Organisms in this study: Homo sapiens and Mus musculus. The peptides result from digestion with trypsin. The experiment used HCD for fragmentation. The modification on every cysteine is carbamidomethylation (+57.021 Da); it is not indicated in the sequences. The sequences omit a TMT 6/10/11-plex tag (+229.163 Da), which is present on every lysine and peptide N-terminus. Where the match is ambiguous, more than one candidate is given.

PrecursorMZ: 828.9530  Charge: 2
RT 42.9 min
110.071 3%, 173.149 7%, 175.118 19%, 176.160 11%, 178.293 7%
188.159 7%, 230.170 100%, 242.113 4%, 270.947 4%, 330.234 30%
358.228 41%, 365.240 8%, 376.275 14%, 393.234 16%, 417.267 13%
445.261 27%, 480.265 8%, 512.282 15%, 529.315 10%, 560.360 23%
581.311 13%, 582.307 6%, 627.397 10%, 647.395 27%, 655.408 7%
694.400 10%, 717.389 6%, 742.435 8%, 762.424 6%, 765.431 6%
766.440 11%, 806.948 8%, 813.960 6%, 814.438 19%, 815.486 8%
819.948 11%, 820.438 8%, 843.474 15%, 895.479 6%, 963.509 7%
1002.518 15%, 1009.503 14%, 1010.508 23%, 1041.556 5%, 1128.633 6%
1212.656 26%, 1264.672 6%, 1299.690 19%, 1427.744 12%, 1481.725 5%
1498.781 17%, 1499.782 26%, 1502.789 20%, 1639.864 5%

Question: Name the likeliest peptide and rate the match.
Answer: QSPISTPTSPGSLR
Estimated probability: 0.90

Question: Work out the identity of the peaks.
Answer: 175.12 (y1 +R), 529.32 (y5), 717.39 (y7 +TS), 814.44 (y8 +P), 1002.52 (y10 +ST), 1212.66 (y12 +PI), 1299.69 (y13 +S), 358.23 (b1 +Q), 445.26 (b2 +S), 655.41 (b4 +PI), 742.44 (b5 +S), 843.47 (b6 +T), 512.28 (y5-17), 1264.67 (b11-18), 330.23 (a1), 417.27 (a2), 627.40 (a4), 815.49 (a6), 819.95 (prec-18(2+)), 820.44 (prec-17(2+)), 242.11 (int SPG), 230.17 (whole tag)

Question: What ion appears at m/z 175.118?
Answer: The identity of the m/z 175.118 peak is y1: the last residue (R), charge 1+.

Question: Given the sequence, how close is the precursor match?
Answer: Calculated m/z: 828.9595; error: -7.9 ppm.

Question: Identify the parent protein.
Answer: Neuronal migration protein doublecortin (DCX, O43602, Homo sapiens), residues 331 to 344 (other genes whose proteins hold it: 1).